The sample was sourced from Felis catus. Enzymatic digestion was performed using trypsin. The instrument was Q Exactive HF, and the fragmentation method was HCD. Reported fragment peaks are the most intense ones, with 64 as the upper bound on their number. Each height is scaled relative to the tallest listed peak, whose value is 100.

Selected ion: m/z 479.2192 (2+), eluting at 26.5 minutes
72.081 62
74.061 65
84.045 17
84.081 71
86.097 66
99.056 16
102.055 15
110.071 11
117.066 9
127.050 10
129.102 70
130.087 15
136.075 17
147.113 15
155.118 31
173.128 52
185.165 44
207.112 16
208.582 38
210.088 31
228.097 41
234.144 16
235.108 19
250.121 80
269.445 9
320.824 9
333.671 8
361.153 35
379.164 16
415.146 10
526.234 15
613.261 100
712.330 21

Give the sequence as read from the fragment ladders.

Precursor m/z = 479.2192, charge = 2+, neutral mass = 956.424 Da.

y series (read from the C-terminus; start 19.018, water plus a proton):
y1 147.113: +128.095 = K
y2 250.121: +103.008 = C
y3 379.164: +129.043 = E
y4 526.234: +147.070 = F
y5 613.261: +87.027 = S
y6 712.330: +99.069 = V
End of the y ladder to MH+: 245.10 = a gap that may be M + N (this step gives no order)

That gives [245.10 Da]VSFECK; these steps do not settle the rest.

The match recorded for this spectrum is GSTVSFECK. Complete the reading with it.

245.10: GST, 245.101 by calculation
Calculated mass 956.427 Da; observed 956.424 Da.

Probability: 0.99
Peaks accounted for: 72.081 is Imm-V | 74.061 is Imm-T | 84.045 is Imm-E-H2O | 84.081 is Imm-K-NH3 | 102.055 is Imm-E | 117.066 is a2 | 127.050 is b2-H2O | 129.102 is y1-H2O | 130.087 is y1-NH3 | 147.113 is y1 | 228.097 is b3-H2O | 250.121 is y2 | 361.153 is y3-H2O | 379.164 is y3 | 526.234 is y4 | 613.261 is y5 | 712.330 is y6